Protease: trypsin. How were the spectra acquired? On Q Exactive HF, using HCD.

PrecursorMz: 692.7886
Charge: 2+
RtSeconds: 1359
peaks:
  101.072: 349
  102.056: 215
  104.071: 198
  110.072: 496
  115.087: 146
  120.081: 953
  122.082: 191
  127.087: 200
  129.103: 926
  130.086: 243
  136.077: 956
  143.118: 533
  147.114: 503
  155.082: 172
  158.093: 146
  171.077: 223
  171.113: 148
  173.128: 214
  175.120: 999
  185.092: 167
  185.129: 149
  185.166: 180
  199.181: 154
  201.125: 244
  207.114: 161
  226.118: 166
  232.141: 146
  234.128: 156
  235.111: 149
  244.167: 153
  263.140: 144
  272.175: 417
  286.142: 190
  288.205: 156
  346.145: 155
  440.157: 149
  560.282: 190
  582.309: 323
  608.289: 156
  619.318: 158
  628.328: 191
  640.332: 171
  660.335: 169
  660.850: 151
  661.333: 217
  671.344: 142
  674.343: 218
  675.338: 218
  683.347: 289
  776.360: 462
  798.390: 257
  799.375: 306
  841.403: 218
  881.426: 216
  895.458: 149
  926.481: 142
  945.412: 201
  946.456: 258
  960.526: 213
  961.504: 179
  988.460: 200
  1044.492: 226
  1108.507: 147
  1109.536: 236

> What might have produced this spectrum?
M(ox)EYM(ox)TDYFPR - 99%

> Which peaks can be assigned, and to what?
102.056,immonium E
120.081,immonium F
136.077,immonium Y
158.093,y1-17
175.120,y1
272.175,y2
440.157,b3
582.309,y4
798.390,y6
881.426,y7-64
945.412,y7
1044.492,y8-64
1108.507,y8